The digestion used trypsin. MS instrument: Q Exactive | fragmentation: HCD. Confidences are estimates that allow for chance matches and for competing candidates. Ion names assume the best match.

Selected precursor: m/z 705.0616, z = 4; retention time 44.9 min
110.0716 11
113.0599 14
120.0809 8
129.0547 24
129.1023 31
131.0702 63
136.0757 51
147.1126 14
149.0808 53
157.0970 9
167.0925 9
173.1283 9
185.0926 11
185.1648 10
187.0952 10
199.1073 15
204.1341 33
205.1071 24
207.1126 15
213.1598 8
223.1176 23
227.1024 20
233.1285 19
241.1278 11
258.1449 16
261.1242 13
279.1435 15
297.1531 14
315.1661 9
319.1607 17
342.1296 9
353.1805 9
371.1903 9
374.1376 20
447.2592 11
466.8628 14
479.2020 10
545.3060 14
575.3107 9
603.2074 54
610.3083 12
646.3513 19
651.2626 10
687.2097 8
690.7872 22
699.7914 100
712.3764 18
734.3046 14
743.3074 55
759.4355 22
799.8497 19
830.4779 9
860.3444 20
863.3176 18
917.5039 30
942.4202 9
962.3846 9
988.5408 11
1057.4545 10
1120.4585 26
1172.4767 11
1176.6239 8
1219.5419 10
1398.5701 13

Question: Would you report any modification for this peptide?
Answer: Yes, it bears oxidation on M6.

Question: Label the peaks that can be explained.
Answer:
- 110.0716: immonium H
- 129.1023: y1-H2O
- 136.0757: immonium Y
- 147.1126: y1
- 157.0970: internal SP-CO
- 185.0926: internal SP
- 185.1648: internal VL-CO
- 199.1073: internal PE-CO
- 204.1341: y2
- 213.1598: internal VL
- 227.1024: internal PE
- 233.1285: internal PY-CO
- 258.1449: b3
- 261.1242: internal PY
- 319.1607: y3
- 342.1296: internal PED
- 374.1376: internal PEM[Oxidation]
- 447.2592: y4
- 466.8628: y12(3+)
- 575.3107: y5
- 603.2074: internal PEM[Oxidation]ND
- 651.2626: y11(2+)
- 687.2097: internal PEDDDD
- 690.7872: y12-H2O(2+)
- 699.7914: y12(2+)
- 712.3764: y6
- 734.3046: y13-H2O(2+)
- 743.3074: y13(2+)
- 799.8497: y14(2+)
- 860.3444: b8
- 942.4202: y8
- 1057.4545: y9
- 1120.4585: b10
- 1172.4767: y10
- 1398.5701: y12

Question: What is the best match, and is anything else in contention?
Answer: SGLPEM[Oxidation]NDPYVLSPEDDDDHQKDGK
Estimated probability: 0.95
Lower-ranked matches: SGLP[Oxidation]EMNDPYVLSPEDDDDHQKDGK, 0.05

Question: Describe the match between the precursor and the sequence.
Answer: Since the calculated m/z is 705.0594, the error works out to +3.2 ppm.

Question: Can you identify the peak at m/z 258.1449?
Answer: m/z 258.1449 corresponds to b3, i.e. the first 3 residues (SGL), charge 1+.

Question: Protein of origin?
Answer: Zinc finger protein 384 (ZNF384, Q8TF68), residues 202 to 226.